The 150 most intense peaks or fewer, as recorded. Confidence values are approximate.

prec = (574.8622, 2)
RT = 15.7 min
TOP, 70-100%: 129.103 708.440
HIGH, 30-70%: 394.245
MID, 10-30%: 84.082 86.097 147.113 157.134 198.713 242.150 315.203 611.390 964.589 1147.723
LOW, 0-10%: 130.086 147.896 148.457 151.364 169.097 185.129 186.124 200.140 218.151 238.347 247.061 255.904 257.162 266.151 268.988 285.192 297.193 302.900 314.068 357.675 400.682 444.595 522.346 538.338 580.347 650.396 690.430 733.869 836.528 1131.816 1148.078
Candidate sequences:
1. AIGAKPPAKPAK - confident, 99%
Modified residues: none | Formula: C53H93N15O13 | Monoisotopic mass: 1147.7077 Da | Share of listed intensity explained: 82% | From protein: Aldehyde-alcohol dehydrogenase (adhE, A0A0B7H3C5) | Location: 872-883 | Precursor neutral mass: 1147.710 Da | Stretches of unproven order: A1-I2, P7-K9
Ion assignments: 147.113 y(1)+ +K, 218.151 y(2)+ +A, 315.203 y(3)+ +P, 611.390 y(6)+ +PAK, 708.440 y(7)+ +P, 836.528 y(8)+ +K, 964.589 y(10)+ +GA, 185.129 b(2)+ +AI, 242.150 b(3)+ +G, 538.338 b(6)+ +AKP, 129.103 y(1)-H2O+, 130.086 y(1)-NH3+, 200.140 y(2)-H2O+, 297.193 y(3)-H2O+, 157.134 a(2)+, 169.097 PA internal, 257.162 GAK internal, 266.151 PPA internal, 394.245 AKPP internal, 84.082 Imm-K-NH3, 86.097 Imm-L/I

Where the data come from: Sample details: organism: Treponema phagedenis; material: cell pellet. Cleavage enzyme: trypsin. Acquired on Q Exactive.